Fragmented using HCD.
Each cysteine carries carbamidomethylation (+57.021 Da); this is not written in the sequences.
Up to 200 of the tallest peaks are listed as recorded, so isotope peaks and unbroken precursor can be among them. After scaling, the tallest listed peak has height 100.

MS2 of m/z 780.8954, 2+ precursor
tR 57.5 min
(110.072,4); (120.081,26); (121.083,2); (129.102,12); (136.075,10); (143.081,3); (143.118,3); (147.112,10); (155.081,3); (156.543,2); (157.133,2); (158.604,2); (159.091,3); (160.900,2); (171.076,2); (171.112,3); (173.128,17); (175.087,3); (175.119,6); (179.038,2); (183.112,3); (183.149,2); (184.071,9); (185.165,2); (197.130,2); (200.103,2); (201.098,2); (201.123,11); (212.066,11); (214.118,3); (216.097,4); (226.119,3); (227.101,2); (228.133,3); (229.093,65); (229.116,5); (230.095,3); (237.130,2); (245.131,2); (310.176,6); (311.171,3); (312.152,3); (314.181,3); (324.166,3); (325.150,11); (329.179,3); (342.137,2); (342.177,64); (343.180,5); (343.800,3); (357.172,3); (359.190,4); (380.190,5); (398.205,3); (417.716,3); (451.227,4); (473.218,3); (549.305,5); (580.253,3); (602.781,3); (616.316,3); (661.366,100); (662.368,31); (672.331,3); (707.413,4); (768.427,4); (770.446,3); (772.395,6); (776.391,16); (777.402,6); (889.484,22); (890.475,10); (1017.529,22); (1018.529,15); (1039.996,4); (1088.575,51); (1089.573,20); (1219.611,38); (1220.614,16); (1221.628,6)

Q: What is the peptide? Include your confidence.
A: NNLMAQLDPLFER
Certainty: near certain

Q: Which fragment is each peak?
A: y(1) (175.12) | y(3) (451.23) | y(5) (661.37) | y(6) (776.39) | y(7) (889.48) | y(8) (1017.53) | y(9) (1088.58) | y(10) (1219.61) | b(2) (229.09) | b(3) (342.18) | b(4) (473.22) | y(6)-NH3 2+ (380.19) | b(2)-NH3 (212.07) | b(3)-H2O (324.17) | b(3)-NH3 (325.15) | a(2) (201.10) | a(3) (314.18) | internal AQ (200.10) | internal LD-CO (201.12) | internal NL (228.13) | internal LD (229.12) | internal LM (245.13) | F immonium (120.08) | F immonium isotope (121.08) | b(2) isotope (230.10) | b(3) isotope (343.18) | y(5) isotope (662.37) | y(8) isotope (1018.53) | y(9) isotope (1089.57) | y(10) isotope (1220.61) | y(10) 2nd isotope (1221.63)

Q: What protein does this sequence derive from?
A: Coiled-coil domain-containing protein 107 (CCDC107, Q8WV48), residues 125 to 137.